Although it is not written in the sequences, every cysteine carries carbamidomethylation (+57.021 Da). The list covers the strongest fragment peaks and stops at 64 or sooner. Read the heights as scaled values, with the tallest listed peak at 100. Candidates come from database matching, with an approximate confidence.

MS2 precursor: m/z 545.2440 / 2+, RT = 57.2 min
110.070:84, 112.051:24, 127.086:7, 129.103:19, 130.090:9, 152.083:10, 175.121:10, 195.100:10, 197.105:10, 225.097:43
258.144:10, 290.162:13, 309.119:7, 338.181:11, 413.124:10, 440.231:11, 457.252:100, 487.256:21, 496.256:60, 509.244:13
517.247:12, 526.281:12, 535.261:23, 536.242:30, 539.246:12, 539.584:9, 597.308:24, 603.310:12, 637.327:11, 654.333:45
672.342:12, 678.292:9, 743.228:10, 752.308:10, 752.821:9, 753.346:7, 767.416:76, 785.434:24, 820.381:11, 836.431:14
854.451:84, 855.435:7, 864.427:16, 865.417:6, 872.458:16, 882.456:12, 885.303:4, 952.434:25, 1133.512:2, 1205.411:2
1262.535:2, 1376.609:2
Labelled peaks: 110.07 is immonium H, 175.12 is y1, 197.11 is a2, 225.10 is b2, 258.14 is int. SIG, 338.18 is b3, 440.23 is y4-NH3, 457.25 is y4, 496.26 is prec-H3PO4(2+), 526.28 is y5-H3PO4, 535.26 is b6-H3PO4, 536.24 is prec-H2O(2+), 597.31 is y6-H3PO4, 654.33 is y7-H3PO4, 752.31 is y7, 767.42 is y8-H3PO4, 854.45 is y9-H3PO4, 952.43 is y9
ID: HSIGAS[Phospho]PNAR [0.99]
Modifications: phosphorylation on S6 | Chemical formula: C41H69N16O17P | Calculated mass: 1088.4764 Da | Precursor mass error: -2.7 ppm | Matched intensity: 65% | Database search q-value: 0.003 | Neutral mass: 1088.473 Da | Residues the ladder does not order: G4-S6, P7-A9

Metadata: Biological source: Arabidopsis thaliana. The enzyme used for digestion was trypsin. Instrument: TripleTOF 5600.